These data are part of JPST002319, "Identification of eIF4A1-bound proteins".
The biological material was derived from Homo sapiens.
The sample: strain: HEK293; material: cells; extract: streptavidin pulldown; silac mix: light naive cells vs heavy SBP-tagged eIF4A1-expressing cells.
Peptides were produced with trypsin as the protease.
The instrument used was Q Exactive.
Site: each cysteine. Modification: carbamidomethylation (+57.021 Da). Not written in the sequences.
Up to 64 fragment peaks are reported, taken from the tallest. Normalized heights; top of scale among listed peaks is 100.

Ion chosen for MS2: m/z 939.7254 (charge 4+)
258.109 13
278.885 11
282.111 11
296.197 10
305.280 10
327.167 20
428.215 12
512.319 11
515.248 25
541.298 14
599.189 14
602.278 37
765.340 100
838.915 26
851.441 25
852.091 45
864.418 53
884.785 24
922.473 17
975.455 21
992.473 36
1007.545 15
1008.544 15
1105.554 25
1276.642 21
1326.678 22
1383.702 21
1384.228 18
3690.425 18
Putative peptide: AATTVEHLAIQCHWSQR[+10.0083]PAVIGDVLQVYSGSEGR[+10.0083] (60%)
Assignments: y5 515.248 | y6 602.278 | y7 765.340 | y8 864.418 | y9 992.473 | y10 1105.554 | b10 1007.545 | b23^2+ 1276.642 | b23^3+ 851.441 | y9-17 975.455 | b4-18 327.167 | b10 M+1 1008.544